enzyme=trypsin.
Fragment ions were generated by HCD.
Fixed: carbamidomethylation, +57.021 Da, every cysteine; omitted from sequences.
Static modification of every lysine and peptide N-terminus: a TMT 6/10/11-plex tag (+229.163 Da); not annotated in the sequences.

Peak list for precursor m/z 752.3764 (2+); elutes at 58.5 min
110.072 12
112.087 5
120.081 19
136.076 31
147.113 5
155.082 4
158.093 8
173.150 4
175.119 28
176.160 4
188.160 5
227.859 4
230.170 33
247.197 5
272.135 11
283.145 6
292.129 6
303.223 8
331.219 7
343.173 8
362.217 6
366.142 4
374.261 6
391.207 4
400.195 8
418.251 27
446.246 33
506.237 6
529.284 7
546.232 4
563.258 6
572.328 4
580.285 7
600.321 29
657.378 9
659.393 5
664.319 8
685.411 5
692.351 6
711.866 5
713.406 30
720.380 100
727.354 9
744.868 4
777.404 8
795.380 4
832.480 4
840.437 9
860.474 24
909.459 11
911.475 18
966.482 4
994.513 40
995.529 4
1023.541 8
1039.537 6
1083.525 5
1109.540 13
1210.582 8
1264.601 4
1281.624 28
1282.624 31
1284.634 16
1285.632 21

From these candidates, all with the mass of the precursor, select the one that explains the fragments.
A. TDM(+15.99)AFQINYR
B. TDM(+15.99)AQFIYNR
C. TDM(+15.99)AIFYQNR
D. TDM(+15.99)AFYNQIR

Answer C: TDM(+15.99)AIFYQNR.

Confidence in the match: 0.99
Explained peaks: 175.119 y1 +R, 580.285 y4 +YQN, 727.354 y5 +F, 840.437 y6 +I, 911.475 y7 +A, 331.219 b1 +T, 446.246 b2 +D, 664.319 b4 +M(+15.99)A, 777.404 b5 +I, 158.093 y1-NH3, 272.135 y2-NH3, 400.195 y3-NH3, 563.258 y4-NH3, 994.513 y8-CH4SO, 1109.540 y9-CH4SO, 529.284 b3-CH4SO, 600.321 b4-CH4SO, 713.406 b5-CH4SO, 860.474 b6-CH4SO, 1023.541 b7-CH4SO, 303.223 a1, 418.251 a2, 720.380 prec-CH4SO^2+, 112.087 imm R-NH3, 120.081 imm F, 136.076 imm Y, 230.170 intact tag